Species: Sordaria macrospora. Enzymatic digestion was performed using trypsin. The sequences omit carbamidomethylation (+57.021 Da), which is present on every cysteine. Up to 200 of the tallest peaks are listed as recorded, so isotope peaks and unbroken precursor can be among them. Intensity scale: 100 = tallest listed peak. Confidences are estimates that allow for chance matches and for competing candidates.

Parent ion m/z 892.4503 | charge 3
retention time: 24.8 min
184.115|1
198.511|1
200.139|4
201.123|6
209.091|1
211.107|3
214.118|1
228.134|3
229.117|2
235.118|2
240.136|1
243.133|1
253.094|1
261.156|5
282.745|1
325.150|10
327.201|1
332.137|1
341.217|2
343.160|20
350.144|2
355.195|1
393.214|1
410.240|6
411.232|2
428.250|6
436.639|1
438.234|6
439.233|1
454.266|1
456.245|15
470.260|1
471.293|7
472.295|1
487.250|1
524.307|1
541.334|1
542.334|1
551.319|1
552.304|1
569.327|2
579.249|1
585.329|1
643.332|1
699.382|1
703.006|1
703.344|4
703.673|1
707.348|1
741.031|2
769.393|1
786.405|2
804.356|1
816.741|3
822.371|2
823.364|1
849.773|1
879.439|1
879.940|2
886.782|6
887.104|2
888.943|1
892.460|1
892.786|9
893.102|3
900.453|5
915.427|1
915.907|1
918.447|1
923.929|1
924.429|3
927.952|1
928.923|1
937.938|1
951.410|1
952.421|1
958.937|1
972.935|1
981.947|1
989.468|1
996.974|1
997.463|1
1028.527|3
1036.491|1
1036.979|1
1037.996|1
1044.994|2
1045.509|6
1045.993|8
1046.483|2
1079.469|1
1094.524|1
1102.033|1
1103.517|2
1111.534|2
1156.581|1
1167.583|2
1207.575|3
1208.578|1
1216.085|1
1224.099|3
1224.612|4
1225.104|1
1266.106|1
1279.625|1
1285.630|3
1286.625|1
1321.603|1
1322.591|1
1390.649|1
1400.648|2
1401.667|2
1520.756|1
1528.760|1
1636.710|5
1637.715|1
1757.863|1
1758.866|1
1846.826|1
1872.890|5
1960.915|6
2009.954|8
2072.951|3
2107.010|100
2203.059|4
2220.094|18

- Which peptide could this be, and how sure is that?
  EVNILPHDTQKDEQKNSNNPLNK
Posterior probability: 99%

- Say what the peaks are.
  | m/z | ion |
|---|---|
| 261.156 | y2 +NK |
| 471.293 | y4 +PL |
| 585.329 | y5 +N |
| 699.382 | y6 +N |
| 786.405 | y7 +S |
| 900.453 | y8 +N |
| 1028.527 | y9 +K |
| 1285.630 | y11 +EQ |
| 643.332 | y11^2+ |
| 1400.648 | y12 +D |
| 1528.760 | y13 +K |
| 1757.863 | y15 +TQ |
| 879.439 | y15^2+ |
| 1872.890 | y16 +D |
| 2009.954 | y17 +H |
| 2107.010 | y18 +P |
| 2220.094 | y19 +L |
| 1224.099 | y21^2+ +NI |
| 229.117 | b2 +EV |
| 343.160 | b3 +N |
| 456.245 | b4 +I |
| 569.327 | b5 +L |
| 1045.993 | b18^2+ |
| 454.266 | y4-17 |
| 769.393 | y7-17 |
| 927.952 | y16-18^2+ |
| 996.974 | y17-17^2+ |
| 1044.994 | y18-18^2+ |
| 1045.509 | y18-17^2+ |
| 2203.059 | y19-17 |
| 1102.033 | y19-17^2+ |
| 211.107 | b2-18 |
| 325.150 | b3-18 |
| 438.234 | b4-18 |
| 551.319 | b5-18 |
| 552.304 | b5-17 |
| 393.214 | b7-18^2+ |
| 879.940 | b15-17^2+ |
| 1094.524 | b19-17^2+ |
| 201.123 | a2 |
| 428.250 | a4 |
| 541.334 | a5 |
| 886.782 | prec-17^3+ |
| 200.139 | int. NI-28 |
| 214.118 | int. VN |
| 228.134 | int. NI |
| 235.118 | int. PH |
| 253.094 | int. HD |
| 327.201 | int. VNI |
| 341.217 | int. NIL |
| 350.144 | int. PHD |
| 579.249 | int. PHDTQ |
| 707.348 | int. PHDTQK |
| 472.295 | y4 isotope |
| 542.334 | a5 isotope |
| 1286.625 | y11 isotope |
| 1758.866 | y15 isotope |

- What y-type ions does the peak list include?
  y2, y4, y5, y6, y7, y8, y9, y11, y12, y13, y15, y16, y17, y18, y19 and y21.

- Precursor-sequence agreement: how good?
  The error is -0.7 ppm relative to the theoretical m/z of 892.4510.

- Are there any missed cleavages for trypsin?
  Uncut after K11 and K15; total 2.